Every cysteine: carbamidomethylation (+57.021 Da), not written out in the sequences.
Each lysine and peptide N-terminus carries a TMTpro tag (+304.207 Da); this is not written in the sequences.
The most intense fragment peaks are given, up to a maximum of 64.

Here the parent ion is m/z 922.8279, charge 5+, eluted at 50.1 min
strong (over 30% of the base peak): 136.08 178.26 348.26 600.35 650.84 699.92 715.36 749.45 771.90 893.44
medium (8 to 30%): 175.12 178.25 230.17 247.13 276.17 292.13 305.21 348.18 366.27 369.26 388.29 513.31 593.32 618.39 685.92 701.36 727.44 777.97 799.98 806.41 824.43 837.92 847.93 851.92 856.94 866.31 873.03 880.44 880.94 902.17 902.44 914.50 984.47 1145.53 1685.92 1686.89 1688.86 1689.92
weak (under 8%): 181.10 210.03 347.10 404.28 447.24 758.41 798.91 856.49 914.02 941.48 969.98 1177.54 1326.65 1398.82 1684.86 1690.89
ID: KCQCDELCTYYQSCCADYM(ox)EQCKPQVTR
Reliability: 90%
Mods: oxidation on M19 | Elemental formula: C172[13C]21H304N46[15N]6O63S7 | Calculated mass: 4609.0754 Da | Error: +6.0 ppm | Explained intensity: 38% | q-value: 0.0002 | Source protein: Vitronectin (Vtn, P29788) | Measured neutral mass: 4609.103 Da | Residues the ladder does not order: C2-Q3, Y10-D17, M19-K23, P24-V26
Peaks accounted for:
136.08	immonium Y
175.12	y1
276.17	y2
305.21	tag ion
347.10	internal-CAD
369.26	b1^2
513.31	b3^2
593.32	b4^2
600.35	y5
650.84	b5^2
715.36	b6^2
771.90	b7^2
798.91	y10^2
851.92	b8^2
880.44	y11^2
880.94	y11^2+i
893.44	b9-H2O^2
902.44	b9^2

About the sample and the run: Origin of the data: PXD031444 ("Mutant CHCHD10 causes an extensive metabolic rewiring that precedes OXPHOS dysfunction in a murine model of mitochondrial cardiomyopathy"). The sample was prepared from Mus musculus. Experimental condition: material: heart. Digestion was done with trypsin. Acquired on Orbitrap Fusion Lumos with HCD.